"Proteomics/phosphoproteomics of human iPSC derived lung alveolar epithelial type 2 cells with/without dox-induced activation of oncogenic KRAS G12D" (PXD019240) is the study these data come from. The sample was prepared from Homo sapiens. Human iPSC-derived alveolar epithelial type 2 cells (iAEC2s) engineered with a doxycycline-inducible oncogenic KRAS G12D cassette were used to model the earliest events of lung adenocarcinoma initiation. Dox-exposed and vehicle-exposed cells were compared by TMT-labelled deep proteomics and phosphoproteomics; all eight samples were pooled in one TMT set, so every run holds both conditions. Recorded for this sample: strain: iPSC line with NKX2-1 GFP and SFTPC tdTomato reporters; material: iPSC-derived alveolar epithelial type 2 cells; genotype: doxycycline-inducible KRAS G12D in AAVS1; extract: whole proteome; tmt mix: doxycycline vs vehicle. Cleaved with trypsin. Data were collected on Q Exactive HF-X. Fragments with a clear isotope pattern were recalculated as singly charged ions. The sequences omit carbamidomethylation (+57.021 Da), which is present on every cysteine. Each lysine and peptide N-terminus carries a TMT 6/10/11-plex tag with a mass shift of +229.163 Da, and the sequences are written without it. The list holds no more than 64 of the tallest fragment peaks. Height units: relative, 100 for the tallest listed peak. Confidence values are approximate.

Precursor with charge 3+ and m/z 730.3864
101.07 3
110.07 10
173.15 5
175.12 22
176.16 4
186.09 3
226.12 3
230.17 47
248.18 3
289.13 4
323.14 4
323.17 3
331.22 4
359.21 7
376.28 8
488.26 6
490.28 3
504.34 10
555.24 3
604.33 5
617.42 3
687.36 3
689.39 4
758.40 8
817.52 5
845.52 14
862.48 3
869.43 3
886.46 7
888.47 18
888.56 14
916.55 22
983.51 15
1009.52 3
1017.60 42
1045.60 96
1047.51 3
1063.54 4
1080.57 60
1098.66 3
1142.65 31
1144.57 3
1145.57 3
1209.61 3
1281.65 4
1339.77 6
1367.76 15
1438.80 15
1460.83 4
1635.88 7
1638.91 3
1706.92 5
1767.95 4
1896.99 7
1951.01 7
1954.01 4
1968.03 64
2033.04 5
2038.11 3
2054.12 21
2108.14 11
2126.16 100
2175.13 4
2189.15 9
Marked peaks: y1 = 175.12 | y4 = 490.28 | y5 = 604.33 | y9 = 1047.51 | y10 = 1144.57 | b1 = 359.21 | b2 = 488.26 | b3 = 845.52 | b4 = 916.55 | b5 = 1045.60 | b6 = 1142.65 | b8 = 1367.76 | b9 = 1438.80 | y2-NH3 = 289.13 | y7-CH4SO = 758.40 | y8-CH4SO = 886.46 | y9-CH4SO = 983.51 | y10-CH4SO = 1080.57 | y11-CH4SO = 1209.61 | b11-CH4SO = 1635.88 | b12-CH4SO = 1706.92 | a1 = 331.22 | a3 = 817.52 | a4 = 888.56 | a5 = 1017.60 | a8 = 1339.77 | parent = 2189.15 | PPQ internal = 323.17 | immonium Q = 101.07 | tag ion = 230.17 | y10 M+1 = 1145.57
ID: EEKAEPPQAM(ox)NALMR (high)
Modifications: oxidation on M10 | Formula: C87[13C]8H159N23[15N]2O29S2 | Monoisotopic mass: 2188.1386 Da | Matched intensity: 59% | Measured neutral mass: 2188.137 Da | Order not shown by the fragments: P7-Q8, A12-M14